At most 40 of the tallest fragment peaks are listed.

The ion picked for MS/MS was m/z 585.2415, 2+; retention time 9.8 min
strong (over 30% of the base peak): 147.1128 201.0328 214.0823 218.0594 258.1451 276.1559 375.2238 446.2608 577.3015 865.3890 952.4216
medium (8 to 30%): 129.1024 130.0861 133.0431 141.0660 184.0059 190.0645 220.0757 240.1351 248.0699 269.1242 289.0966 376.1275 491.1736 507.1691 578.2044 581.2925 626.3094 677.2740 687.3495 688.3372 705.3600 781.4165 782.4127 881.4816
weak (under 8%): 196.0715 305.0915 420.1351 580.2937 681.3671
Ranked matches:
1. GC[Carbamidomethyl]SC[Carbamidomethyl]QMAVEK (0.99)
Share of listed intensity explained: 74% | Backbone bonds with an ion: 8 of 9 | Protein's organism: Homo sapiens | Observed mass: 1168.468 Da | Order taken from the database: G1-C2
Ions assigned:
129.10 → y1-H2O
130.09 → y1-NH3
133.04 → imm(C(cam))
147.11 → y1
190.06 → a2
218.06 → b2
220.08 → int C[Carbamidomethyl]S-CO
248.07 → int C[Carbamidomethyl]S
258.15 → y2-H2O
276.16 → y2
289.10 → int C[Carbamidomethyl]Q
305.09 → b3
375.22 → y3
376.13 → int SC[Carbamidomethyl]Q
420.14 → int C[Carbamidomethyl]QM
446.26 → y4
491.17 → int C[Carbamidomethyl]QMA
507.17 → int SC[Carbamidomethyl]QM
577.30 → y5
687.35 → y6-H2O
688.34 → y6-NH3
705.36 → y6
865.39 → y7
952.42 → y8

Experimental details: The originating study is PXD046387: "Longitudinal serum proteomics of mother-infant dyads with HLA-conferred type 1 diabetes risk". Organism(s): Homo sapiens. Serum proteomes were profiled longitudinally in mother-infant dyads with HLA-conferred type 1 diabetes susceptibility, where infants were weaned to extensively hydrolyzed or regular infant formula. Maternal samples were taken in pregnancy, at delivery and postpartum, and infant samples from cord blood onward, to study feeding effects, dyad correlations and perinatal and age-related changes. Recorded for this sample: material: serum; clinical group: HLA-conferred type 1 diabetes risk; time: time of delivery. The peptides result from digestion with trypsin. Measured on Q Exactive HF (HCD).